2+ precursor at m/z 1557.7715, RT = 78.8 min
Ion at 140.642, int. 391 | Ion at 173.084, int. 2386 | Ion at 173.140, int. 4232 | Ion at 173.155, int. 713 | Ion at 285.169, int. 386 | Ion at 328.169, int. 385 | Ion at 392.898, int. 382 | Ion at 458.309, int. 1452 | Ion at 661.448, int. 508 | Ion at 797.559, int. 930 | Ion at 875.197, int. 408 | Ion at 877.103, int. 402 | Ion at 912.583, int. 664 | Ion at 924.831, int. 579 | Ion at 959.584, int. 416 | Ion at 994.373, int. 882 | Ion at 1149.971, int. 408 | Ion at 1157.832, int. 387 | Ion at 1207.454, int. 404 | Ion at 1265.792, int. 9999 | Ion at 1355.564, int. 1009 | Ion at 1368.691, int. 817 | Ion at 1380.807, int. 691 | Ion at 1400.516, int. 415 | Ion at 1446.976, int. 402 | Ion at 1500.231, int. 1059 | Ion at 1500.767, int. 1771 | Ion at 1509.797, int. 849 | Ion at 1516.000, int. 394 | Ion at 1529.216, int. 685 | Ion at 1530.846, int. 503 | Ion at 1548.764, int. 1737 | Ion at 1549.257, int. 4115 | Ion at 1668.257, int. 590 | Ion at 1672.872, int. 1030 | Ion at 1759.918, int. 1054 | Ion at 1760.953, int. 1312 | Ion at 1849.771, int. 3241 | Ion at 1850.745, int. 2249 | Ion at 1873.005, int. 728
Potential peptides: {"DYTANGGWETFLSYEDPKQDILIGLLR": "90%"}
Modified residues: none
Chemical formula: C142H212N34O45
Monoisotopic mass: 3113.5346 Da
Bonds covered: 8 of 26
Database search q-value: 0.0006
Protein: Elongator complex protein 3 (elp3, O14023)
Organism: Schizosaccharomyces pombe
Observed mass: 3113.528 Da
Order taken from the database: Y2-E9, T10-L12, S13-E15, P17-Q19, G24-R27
Fragment ions:
Ion at 140.642, int. 391 n/a | Ion at 173.084, int. 2386 n/a | Ion at 173.140, int. 4232 n/a | Ion at 173.155, int. 713 n/a | Ion at 285.169, int. 386 n/a | Ion at 328.169, int. 385 n/a | Ion at 392.898, int. 382 n/a | Ion at 458.309, int. 1452 y4 | Ion at 661.448, int. 508 n/a | Ion at 797.559, int. 930 y7 | Ion at 875.197, int. 408 n/a | Ion at 877.103, int. 402 n/a | Ion at 912.583, int. 664 y8 | Ion at 924.831, int. 579 n/a | Ion at 959.584, int. 416 n/a | Ion at 994.373, int. 882 b9 | Ion at 1149.971, int. 408 n/a | Ion at 1157.832, int. 387 n/a | Ion at 1207.454, int. 404 n/a | Ion at 1265.792, int. 9999 y11 | Ion at 1355.564, int. 1009 b12 | Ion at 1368.691, int. 817 n/a | Ion at 1380.807, int. 691 y12 | Ion at 1400.516, int. 415 n/a | Ion at 1446.976, int. 402 n/a | Ion at 1500.231, int. 1059 y26^2+ | Ion at 1500.767, int. 1771 n/a | Ion at 1509.797, int. 849 n/a | Ion at 1516.000, int. 394 n/a | Ion at 1529.216, int. 685 n/a | Ion at 1530.846, int. 503 n/a | Ion at 1548.764, int. 1737 p-18^2+ | Ion at 1549.257, int. 4115 p-17^2+ | Ion at 1668.257, int. 590 n/a | Ion at 1672.872, int. 1030 n/a | Ion at 1759.918, int. 1054 n/a | Ion at 1760.953, int. 1312 n/a | Ion at 1849.771, int. 3241 b16 | Ion at 1850.745, int. 2249 n/a | Ion at 1873.005, int. 728 n/a

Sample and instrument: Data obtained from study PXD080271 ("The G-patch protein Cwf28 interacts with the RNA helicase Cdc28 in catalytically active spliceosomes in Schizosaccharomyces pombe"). Organism of origin: Schizosaccharomyces pombe. The sample: strain: h- cwf28-TAP::KanMX4; genotype: Cwf28 C-terminally TAP-tagged; material: tandem affinity purification eluate from cells; treatment: bait: Cwf28-TAP; medium: YE + 5S, 32 °C; extract: tandem affinity purification, tryptic digest. The protease used was trypsin. Instrument used: LTQ Orbitrap Elite. Fragmentation used: HCD.